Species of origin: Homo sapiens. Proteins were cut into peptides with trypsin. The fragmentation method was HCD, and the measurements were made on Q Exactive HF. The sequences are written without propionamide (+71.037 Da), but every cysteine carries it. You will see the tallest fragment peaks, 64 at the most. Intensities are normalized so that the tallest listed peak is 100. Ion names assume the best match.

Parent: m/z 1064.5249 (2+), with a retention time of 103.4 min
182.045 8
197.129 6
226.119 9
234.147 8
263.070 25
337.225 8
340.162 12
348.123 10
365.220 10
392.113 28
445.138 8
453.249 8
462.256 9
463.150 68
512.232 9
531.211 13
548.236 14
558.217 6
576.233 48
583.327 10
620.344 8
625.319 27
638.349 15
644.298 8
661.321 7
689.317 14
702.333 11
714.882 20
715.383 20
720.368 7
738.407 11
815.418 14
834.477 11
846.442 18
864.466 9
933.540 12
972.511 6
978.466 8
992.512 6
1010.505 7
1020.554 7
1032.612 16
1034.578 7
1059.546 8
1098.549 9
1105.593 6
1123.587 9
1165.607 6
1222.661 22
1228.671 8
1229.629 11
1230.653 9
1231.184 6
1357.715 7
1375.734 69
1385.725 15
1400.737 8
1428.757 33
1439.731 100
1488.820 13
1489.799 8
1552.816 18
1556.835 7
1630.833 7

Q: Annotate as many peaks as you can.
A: 1439.731: y12; 1375.734: y12-CH4SO; 463.150: b4; 576.233: b5; 392.113: b3; 625.319: y5; 263.070: b2; 1552.816: y13; 689.317: b6; 548.236: a5; 1488.820: y13-CH4SO; 702.333: internal PLMNM(+15.99)V; 738.407: y6; 348.123: internal M(+15.99)EA; 512.232: b5-CH4SO; 1098.549: y9; 462.256: y4; 445.138: b4-H2O; 720.368: y12^2; 661.321: a6; 558.217: b5-H2O

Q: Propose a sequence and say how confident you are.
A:
  DM(+15.99)EALLPLMNM(+15.99)VIYSIDK: 95%
  DM(+15.99)EALLPLM(+15.99)NMVIYSIDK: 5%
Too few site-determining ions to place the modification firmly.

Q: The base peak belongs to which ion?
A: The ion at m/z 1439.731 is y12, corresponding to the last 12 residues (PLMNMVIYSIDK), charge 1+.

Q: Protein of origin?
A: PAT complex subunit CCDC47 (CCDC47, Q96A33), residues 375 to 392.